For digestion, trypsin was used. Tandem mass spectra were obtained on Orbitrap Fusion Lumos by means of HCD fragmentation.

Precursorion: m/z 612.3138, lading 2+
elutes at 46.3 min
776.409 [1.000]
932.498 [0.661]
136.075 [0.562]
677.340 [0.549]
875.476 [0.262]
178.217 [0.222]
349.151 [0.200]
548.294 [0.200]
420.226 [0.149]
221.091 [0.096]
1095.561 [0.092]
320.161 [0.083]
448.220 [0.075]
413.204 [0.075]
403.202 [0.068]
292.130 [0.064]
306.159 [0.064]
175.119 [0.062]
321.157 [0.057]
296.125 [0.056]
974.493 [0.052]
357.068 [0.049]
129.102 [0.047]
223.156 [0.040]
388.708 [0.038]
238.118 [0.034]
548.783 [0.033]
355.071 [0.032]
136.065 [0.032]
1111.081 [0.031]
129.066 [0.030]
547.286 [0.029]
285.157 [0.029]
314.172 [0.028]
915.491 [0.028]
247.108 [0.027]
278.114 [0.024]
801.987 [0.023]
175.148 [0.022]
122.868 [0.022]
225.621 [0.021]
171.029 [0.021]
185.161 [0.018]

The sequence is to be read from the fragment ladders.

Since the precursor at m/z 612.3138 has charge 2+, its neutral mass is 1222.613 Da.

y-ion ladder, read starting at the C-terminus, from H2O plus a proton (19.018):
y1 175.119: +156.101 = R
y2 306.159: +131.040 = M
y? 548.294: +242.135 = a gap (could be E + L/I, or K + N, in either order)
y? 677.340: +129.046 = E
y? 776.409: +99.069 = V
y? 875.476: +99.067 = V
y? 932.498: +57.022 = G
y? 1095.561: +163.063 = Y
Delta (MH+ - last y): 128.06 = a gap (could be Q, or A + G, in either order)

b series | from N-terminus | start H+ (1.007):
b? 129.066: +128.059 = a gap (could be Q, or A + G, in either order)
b? 292.130: +163.064 = Y
b? 349.151: +57.021 = G
b? 448.220: +99.069 = V
b? 547.286: +99.066 = V

Combined: [128.059 Da]YGVVE[242.135 Da]MR. These steps give only the mass of each gap.

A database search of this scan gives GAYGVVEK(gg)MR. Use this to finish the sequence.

GA accounts for the 128.059 gap (calc. 128.059).
K(gg) accounts for the 242.135 gap (calc. 242.138).
The whole peptide comes to 1222.613 Da, against 1222.613 measured.

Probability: 99%
Interpreted peaks: 129.07: b2, 136.08: Imm-Y, 175.12: y1, 221.09: int(YG), 292.13: b3, 306.16: y2, 320.16: int(YGV), 321.16: a4, 349.15: b4, 388.71: y5 2+, 420.23: a5, 448.22: b5, 547.29: b6, 548.29: y3, 677.34: y4, 776.41: y5, 875.48: y6, 932.50: y7, 1095.56: y8